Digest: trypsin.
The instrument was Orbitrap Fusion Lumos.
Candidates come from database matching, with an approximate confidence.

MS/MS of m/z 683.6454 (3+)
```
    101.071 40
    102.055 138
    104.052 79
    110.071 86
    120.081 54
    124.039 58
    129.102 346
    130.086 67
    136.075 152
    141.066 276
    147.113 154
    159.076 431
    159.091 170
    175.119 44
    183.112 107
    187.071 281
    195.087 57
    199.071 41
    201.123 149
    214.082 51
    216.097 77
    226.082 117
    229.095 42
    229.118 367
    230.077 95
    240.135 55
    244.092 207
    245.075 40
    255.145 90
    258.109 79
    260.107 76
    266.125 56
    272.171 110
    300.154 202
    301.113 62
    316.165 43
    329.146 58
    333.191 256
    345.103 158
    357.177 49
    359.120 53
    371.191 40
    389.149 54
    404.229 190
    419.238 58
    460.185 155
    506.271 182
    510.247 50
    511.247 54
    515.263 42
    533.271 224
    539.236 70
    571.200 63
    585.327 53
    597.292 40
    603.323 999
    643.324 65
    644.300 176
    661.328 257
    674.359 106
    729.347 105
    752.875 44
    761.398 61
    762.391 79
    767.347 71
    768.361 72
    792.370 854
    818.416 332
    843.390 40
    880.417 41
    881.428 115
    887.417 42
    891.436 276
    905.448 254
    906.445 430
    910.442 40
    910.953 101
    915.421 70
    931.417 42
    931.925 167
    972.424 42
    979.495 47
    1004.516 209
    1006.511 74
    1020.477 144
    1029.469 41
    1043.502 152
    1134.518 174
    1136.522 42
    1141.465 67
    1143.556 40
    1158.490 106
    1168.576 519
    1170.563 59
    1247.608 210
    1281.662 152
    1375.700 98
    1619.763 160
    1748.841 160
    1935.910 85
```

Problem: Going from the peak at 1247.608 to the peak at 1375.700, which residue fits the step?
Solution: The separation is 128.092, consistent with lysine (K) at residue mass 128.095.

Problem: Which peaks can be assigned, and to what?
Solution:
m/z 147.113: y1 +K
m/z 333.191: y2 +W
m/z 404.229: y3 +A
m/z 533.271: y4 +E
m/z 661.328: y5 +Q
m/z 792.370: y6 +M
m/z 891.436: y7 +V
m/z 1020.477: y8 +E
m/z 1134.518: y9 +N
m/z 1247.608: y10 +L
m/z 1375.700: y11 +K
m/z 752.875: y12++ +E
m/z 1619.763: y13 +D
m/z 931.925: y15++ +NE
m/z 187.071: b2 +GE
m/z 301.113: b3 +N
m/z 1158.490: b10
m/z 129.102: y1-H2O
m/z 130.086: y1-NH3
m/z 316.165: y2-NH3
m/z 515.263: y4-H2O
m/z 643.324: y5-H2O
m/z 644.300: y5-NH3
m/z 1141.465: b10-NH3
m/z 159.076: a2
m/z 329.146: int QEA
m/z 357.177: int LNE
m/z 359.120: int NED
m/z 389.149: int MQE
m/z 460.185: int MQEA
m/z 101.071: immonium Q
m/z 102.055: immonium E
m/z 104.052: immonium M
m/z 159.091: immonium W

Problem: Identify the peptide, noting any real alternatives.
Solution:
1. GENEDEKLNEVMQEAWK [0.99]

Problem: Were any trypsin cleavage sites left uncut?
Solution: Missed cleavage count: 1; located after K7.

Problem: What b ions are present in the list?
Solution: b2, b3 and b10.